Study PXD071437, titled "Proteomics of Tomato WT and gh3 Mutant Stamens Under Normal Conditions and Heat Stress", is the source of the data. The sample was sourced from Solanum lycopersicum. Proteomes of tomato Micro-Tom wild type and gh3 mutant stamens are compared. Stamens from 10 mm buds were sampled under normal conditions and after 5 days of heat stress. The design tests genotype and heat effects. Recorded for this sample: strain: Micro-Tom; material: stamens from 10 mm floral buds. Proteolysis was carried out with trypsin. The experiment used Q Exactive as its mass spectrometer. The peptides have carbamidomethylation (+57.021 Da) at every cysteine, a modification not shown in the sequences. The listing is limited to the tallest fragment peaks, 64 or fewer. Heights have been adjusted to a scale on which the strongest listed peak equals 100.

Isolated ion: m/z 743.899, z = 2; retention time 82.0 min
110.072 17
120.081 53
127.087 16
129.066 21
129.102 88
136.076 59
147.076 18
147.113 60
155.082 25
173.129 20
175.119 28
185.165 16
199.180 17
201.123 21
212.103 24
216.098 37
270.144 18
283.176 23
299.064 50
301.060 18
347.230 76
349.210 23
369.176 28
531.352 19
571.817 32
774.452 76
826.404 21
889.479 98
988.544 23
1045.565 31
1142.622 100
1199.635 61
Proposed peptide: SSLGPGVDGWAISLK
Conf.: confident, 99%
PTMs: none
Elemental formula: C67H107N17O21
Share of listed intensity explained: 68%
Bond coverage: 9 of 14
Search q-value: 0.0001
Source protein: ADP,ATP carrier protein (LOC101263496, A0A3Q7J9Q2)
Taxon: Solanum lycopersicum
Neutral mass: 1485.783 Da
Assignments:
- y11, 1142.62
- y8, 889.48
- y1-H2O, 129.10
- y7, 774.45
- y3, 347.23
- y12, 1199.64
- y1, 147.11
- y11 2+, 571.82
- y10, 1045.57
- internal-PGVD, 369.18
- internal-GP, 155.08
- internal-GPG, 212.10
- y9, 988.54
- internal-SL, 201.12
- internal-SL-CO, 173.13
- y5, 531.35
- b3-H2O, 270.14
- a2, 147.08
- internal-GP-CO, 127.09